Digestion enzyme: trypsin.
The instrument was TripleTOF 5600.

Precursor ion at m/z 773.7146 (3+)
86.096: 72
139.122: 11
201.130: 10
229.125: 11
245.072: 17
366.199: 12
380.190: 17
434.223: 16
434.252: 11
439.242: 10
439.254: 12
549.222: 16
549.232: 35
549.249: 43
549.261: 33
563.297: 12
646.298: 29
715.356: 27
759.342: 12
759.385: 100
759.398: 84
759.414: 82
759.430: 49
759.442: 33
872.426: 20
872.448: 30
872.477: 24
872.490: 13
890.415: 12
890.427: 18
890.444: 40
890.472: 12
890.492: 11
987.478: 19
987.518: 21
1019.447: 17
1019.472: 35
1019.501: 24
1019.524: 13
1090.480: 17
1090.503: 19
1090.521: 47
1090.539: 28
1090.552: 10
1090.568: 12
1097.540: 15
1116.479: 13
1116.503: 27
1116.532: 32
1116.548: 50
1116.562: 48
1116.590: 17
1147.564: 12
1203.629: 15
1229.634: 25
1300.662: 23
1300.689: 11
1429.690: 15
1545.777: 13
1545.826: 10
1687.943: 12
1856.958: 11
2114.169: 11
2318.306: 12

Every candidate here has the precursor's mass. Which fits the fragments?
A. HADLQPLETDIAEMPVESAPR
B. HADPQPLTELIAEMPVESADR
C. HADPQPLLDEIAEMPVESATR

C

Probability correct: 99%
Marked peaks: 86.096 [immonium L/I]; 380.190 [b7(2+)]; 439.254 [PLLD internal]; 549.249 [b5]; 646.298 [b6]; 715.356 [b13(2+)]; 759.385 [b7]; 759.398 [y7]; 872.426 [y8-18]; 872.448 [b8]; 890.444 [y8]; 987.478 [b9]; 1019.472 [y9]; 1090.521 [y10]; 1116.532 [b10]; 1229.634 [b11]; 1300.662 [b12]; 1429.690 [b13]